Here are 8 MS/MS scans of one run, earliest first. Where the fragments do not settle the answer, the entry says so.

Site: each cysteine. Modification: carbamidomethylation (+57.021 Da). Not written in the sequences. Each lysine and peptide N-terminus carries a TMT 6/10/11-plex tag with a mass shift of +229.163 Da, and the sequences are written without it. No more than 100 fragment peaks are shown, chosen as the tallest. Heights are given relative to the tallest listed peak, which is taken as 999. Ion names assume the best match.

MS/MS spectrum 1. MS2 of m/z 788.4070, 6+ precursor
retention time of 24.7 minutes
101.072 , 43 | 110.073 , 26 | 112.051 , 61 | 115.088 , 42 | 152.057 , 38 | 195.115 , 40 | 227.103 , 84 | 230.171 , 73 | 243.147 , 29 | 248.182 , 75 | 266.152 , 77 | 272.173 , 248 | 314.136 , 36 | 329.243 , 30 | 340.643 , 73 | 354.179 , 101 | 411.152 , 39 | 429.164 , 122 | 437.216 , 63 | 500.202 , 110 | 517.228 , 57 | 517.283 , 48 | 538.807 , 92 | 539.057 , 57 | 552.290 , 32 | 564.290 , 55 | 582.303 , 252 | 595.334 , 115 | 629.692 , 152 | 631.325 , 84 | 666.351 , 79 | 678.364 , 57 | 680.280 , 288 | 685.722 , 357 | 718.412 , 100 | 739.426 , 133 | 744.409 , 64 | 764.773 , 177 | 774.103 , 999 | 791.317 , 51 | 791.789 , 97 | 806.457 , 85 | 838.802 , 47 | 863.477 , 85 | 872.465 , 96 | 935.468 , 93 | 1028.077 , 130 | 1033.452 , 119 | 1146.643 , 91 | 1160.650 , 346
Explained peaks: 272.17 y2+ +PR; 680.28 y6+; 340.64 y6++; 1033.45 y9+ +PQQ; 517.23 y9++; 329.24 b1+ +V; 666.35 b10++; 629.69 b13+++ +PTK; 1028.08 b15++ +PA; 685.72 b15+++; 1160.65 b18++ +PPA; 774.10 b18+++; 806.46 b19+++ +P; 838.80 b20+++ +P; 582.30 y6-H3PO4+; 791.32 y7-NH3+; 935.47 y9-H3PO4+; 195.12 internal PP; 227.10 internal EP; 266.15 internal PAP; 314.14 internal PES; 354.18 internal PQQ; 429.16 internal PESD; 437.22 internal PPQN; 500.20 internal PESDA; 517.28 internal PPPPQ; 631.33 internal PPPPQN; 678.36 internal PPQNLQ; 101.07 immonium Q; 110.07 immonium H; 230.17 tag ion
Likeliest peptide: VHEPPREDAAPTKPAPPAPPPPQNLQPESDAPQQPGSS[+79.9663]PR with an M+2 precursor - 0.80; alternatively VHEPPREDAAPTKPAPPAPPPPQNLQPESDAPQQPGS[+79.9663]SPR with an M+2 precursor - 0.10
Same sequence; the site is what is uncertain.

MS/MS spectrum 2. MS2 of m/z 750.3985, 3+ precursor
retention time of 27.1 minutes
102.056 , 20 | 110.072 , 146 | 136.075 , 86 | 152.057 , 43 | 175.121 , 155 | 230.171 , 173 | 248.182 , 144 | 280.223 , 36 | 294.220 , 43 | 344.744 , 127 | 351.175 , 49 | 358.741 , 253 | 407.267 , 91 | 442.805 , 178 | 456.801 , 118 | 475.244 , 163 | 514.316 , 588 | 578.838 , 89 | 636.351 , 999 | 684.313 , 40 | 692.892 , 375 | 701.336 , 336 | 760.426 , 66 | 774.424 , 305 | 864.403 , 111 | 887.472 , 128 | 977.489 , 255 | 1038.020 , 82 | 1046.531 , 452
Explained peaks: 175.12 y1+ +R; 475.24 y3+ +HY; 701.34 y5+ +PE; 351.18 y5++; 864.40 y6+ +Y; 977.49 y7+ +L; 294.22 b1++ +K; 358.74 b2++ +E; 407.27 b3++ +P; 456.80 b4++ +V; 514.32 b5++ +D; 578.84 b6++ +E; 636.35 b7++ +D; 692.89 b8++ +L; 774.42 b9++ +Y; 887.47 b11++ +PE; 684.31 y5-NH3+; 102.06 immonium E; 110.07 immonium H; 136.08 immonium Y; 230.17 tag ion
Likeliest peptide: KEPVDEDLYPEHYR with an M+1 precursor - 0.99
Calculated monoisotopic mass: 2247.1577 Da
Share of listed intensity explained: 80%
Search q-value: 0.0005

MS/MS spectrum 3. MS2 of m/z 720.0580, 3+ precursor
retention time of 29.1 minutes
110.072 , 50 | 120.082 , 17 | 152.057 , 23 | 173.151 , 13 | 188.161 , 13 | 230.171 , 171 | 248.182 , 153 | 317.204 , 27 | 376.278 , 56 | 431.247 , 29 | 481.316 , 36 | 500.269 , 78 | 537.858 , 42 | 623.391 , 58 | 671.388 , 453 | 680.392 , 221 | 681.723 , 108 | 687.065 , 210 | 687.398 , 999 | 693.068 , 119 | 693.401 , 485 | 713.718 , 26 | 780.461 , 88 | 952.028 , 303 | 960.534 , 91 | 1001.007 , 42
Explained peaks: 376.28 y1+ +K; 481.32 y5++; 537.86 y6++ +L; 623.39 y8++ +GN; 780.46 y10++ +WQ; 317.20 b1+ +S; 431.25 b2+ +N; 500.27 b3-H3PO4+; 687.07 p-H3PO4+++; 713.72 p-H2O+++; 230.17 tag ion; 687.40 p-H3PO4+++ 13C
Likeliest peptide: SNS[+79.9663]WQGNLGGNKK with an M+1 precursor - 0.95
Calculated monoisotopic mass: 2156.1348 Da
Share of listed intensity explained: 47%
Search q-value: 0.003

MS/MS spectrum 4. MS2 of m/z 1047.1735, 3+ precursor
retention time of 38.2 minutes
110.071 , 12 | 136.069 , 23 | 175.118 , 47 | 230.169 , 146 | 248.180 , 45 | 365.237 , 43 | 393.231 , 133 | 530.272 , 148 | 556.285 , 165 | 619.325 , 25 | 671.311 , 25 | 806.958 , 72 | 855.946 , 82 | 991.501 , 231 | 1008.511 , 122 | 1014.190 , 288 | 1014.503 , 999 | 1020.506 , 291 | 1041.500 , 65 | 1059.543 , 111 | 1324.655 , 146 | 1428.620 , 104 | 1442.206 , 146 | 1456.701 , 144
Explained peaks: 175.12 y1+ +R; 556.29 y4+ +SFF; 671.31 y5+ +D; 1428.62 y12+; 393.23 b1+ +Y; 619.33 b3+ +PE; 855.95 b10++; 991.50 b13++ +PSS; 1324.66 y21-H3PO4++; 1059.54 b7-H3PO4+; 530.27 b7-H3PO4++; 806.96 b10-H3PO4++; 365.24 a1+; 230.17 tag ion
Likeliest peptide: YPESNRT[+79.9663]PVKPSSVEEEDSFFR with an M+1 precursor - 0.75; alternatively YPES[+79.9663]NRTPVKPSSVEEEDSFFR with an M+1 precursor - 0.15
Same sequence; the site is what is uncertain.

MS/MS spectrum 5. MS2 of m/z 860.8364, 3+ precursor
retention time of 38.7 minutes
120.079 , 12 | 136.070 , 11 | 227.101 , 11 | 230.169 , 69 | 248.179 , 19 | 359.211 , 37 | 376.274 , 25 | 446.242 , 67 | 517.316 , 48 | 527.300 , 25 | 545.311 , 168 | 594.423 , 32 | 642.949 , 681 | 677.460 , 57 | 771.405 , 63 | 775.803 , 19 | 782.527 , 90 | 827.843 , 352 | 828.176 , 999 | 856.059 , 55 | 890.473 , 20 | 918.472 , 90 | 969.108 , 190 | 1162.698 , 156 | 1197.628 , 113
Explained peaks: 376.27 y1+ +K; 594.42 y4++ +PKK; 642.95 y5++ +P; 359.21 b1+ +E; 446.24 b2+ +S; 545.31 b3+ +V; 771.41 b5+ +PE; 918.47 b6+ +F; 677.46 y6-H3PO4++; 782.53 y8-H3PO4++; 856.06 y9-H3PO4++; 969.11 y11-H3PO4++; 527.30 b3-H2O+; 1197.63 b9-H3PO4+; 517.32 a3+; 890.47 a6+; 827.84 p-H3PO4+++; 227.10 internal PE; 120.08 immonium F; 230.17 tag ion; 828.18 p-H3PO4+++ 13C
Likeliest peptide: ESVPEFPLS[+79.9663]PPKKK with an M+1 precursor - 0.99
Calculated monoisotopic mass: 2578.4947 Da
Share of listed intensity explained: 94%
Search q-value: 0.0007

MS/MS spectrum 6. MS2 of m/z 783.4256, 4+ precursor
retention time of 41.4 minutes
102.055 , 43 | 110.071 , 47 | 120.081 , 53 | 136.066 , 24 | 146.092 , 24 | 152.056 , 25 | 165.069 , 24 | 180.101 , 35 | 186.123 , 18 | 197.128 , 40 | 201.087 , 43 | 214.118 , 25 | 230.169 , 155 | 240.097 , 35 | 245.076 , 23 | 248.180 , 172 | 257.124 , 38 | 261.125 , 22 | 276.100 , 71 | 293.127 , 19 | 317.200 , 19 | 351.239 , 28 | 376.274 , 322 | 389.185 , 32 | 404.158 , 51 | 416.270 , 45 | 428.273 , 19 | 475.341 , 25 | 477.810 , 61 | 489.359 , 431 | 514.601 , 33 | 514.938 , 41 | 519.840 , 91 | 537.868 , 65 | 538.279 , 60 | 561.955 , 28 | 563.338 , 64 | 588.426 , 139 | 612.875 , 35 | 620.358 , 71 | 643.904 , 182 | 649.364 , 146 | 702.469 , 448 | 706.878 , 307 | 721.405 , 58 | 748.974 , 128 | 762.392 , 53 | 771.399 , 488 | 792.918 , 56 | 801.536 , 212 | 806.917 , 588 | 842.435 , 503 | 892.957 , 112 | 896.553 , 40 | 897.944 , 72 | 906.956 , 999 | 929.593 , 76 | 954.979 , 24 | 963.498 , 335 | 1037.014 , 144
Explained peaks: 376.27 y1+ +K; 489.36 y2+ +L; 588.43 y3+ +V; 702.47 y4+ +N; 801.54 y5+ +V; 929.59 y6+ +Q; 351.24 b2++ +KN; 428.27 b4++ +PG; 477.81 b5++ +V; 563.34 b7++ +GN; 649.36 b9++ +GD; 706.88 b10++ +D; 771.40 b11++ +E; 806.92 b12++ +A; 842.44 b13++ +A; 906.96 b14++ +E; 963.50 b15++ +L; 1037.01 b16++ +M[+15.9949]; 762.39 b11-H2O++; 897.94 b14-H2O++; 954.98 b15-NH3++; 186.12 internal VN-CO; 201.09 internal EA; 214.12 internal VN; 245.08 internal DE; 257.12 internal QQ; 261.13 internal LM[+15.9949]; 276.10 internal M[+15.9949]Q; 389.19 internal LM[+15.9949]Q; 404.16 internal M[+15.9949]QQ; 102.06 immonium E; 230.17 tag ion
Likeliest peptide: KNPGVGNGDDEAAELM[+15.9949]QQVNVLK with an M+1 precursor - 0.95
Calculated monoisotopic mass: 3128.6744 Da
Share of listed intensity explained: 79%
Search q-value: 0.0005

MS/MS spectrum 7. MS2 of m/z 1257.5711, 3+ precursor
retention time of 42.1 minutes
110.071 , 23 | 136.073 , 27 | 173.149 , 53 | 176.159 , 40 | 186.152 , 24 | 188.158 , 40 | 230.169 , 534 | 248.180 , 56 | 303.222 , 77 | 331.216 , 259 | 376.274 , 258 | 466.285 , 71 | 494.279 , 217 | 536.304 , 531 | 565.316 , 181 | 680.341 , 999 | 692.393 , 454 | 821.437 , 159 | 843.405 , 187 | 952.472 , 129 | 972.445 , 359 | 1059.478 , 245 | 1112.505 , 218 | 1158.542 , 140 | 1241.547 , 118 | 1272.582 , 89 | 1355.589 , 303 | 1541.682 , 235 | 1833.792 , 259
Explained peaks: 376.27 y1+ +K; 331.22 b1+ +T; 494.28 b2+ +Y; 565.32 b3+ +A; 680.34 b4+ +D; 843.41 b5+ +Y; 972.45 b6+ +E; 1059.48 b7+ +S; 1158.54 b8+ +V; 1272.58 b9+ +N; 1241.55 y7-NH3+; 303.22 a1+; 466.29 a2+; 110.07 immonium H; 136.07 immonium Y; 230.17 tag ion
Likeliest peptide: TYADYESVNECM[+15.9949]EGVCKMY[+79.9663]EEHLK with an M+2 precursor - 0.45; alternatively TYADYESVNECMEGVCKM[+15.9949]Y[+79.9663]EEHLK with an M+2 precursor - 0.45
Same sequence; the site is what is uncertain.

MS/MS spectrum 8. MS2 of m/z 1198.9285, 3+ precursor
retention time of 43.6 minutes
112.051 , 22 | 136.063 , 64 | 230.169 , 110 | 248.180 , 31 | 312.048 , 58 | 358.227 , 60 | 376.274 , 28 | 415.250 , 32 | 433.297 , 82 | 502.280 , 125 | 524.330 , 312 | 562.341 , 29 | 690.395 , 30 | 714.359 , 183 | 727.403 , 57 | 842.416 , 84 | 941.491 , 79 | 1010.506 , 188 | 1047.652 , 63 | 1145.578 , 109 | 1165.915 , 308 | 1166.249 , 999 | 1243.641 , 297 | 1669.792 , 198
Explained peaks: 376.27 y1+ +K; 433.30 y2+ +G; 562.34 y3+ +E; 690.40 y4+ +Q; 1047.65 y5+ +K; 524.33 y5++; 727.40 y8++ +YQD; 1145.58 y16++; 1243.64 y18++ +PV; 358.23 b1+ +Q; 415.25 b2+ +G; 502.28 b3+ +S; 714.36 b5+ +PD; 842.42 b6+ +Q; 941.49 b7+ +V; 1010.51 b8-H3PO4+; 230.17 tag ion
Likeliest peptide: QGSPDQVS[+79.9663]PVSEMTSTSLYQDKQEGK with an M+1 precursor - 0.98
Calculated monoisotopic mass: 3592.7577 Da
Share of listed intensity explained: 53%
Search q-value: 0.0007

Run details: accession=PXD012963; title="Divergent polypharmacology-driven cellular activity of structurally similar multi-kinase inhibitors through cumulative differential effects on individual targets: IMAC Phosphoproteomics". Sample source (organism): Homo sapiens. The study compares two structurally related multi-kinase inhibitors, foretinib and cabozantinib, in lung cancer cells to explain their different anticancer activity. This dataset holds IMAC phosphoproteomics of H1155 cells treated with either drug or DMSO in duplicate, with all six samples combined in one TMT 6-plex pool and split into fractions. The sample: strain: NCI-H1155; material: cells; health: lung cancer cell line; dose: 1 µM; time: 3 h; extract: IMAC phosphopeptide enrichment; tmt channels: DMSO vehicle, foretinib, cabozantinib (duplicates each). Digestion: trypsin. Spectrometer: Q Exactive.